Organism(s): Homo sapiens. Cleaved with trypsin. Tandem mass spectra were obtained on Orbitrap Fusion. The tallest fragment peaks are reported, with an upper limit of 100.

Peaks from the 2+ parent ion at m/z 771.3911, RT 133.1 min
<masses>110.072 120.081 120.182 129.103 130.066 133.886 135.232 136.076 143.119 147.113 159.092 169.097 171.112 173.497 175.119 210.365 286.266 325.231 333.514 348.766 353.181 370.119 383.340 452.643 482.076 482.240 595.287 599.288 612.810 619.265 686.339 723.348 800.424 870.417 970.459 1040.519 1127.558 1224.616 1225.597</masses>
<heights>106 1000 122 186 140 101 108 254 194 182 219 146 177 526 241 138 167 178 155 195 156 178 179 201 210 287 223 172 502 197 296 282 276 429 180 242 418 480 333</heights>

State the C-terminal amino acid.
The residue is arginine (R).

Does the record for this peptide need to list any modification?
Negative.

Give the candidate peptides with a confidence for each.
1. GIFPSGLFQGDTFR | high, 99%

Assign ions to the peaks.
120.08 imm F
612.81 y11(2+)
1224.62 y11
870.42 y7
1127.56 y10
686.34 y12(2+)
723.35 y6
1040.52 y9
175.12 y1
595.29 y5
143.12 a2
171.11 b2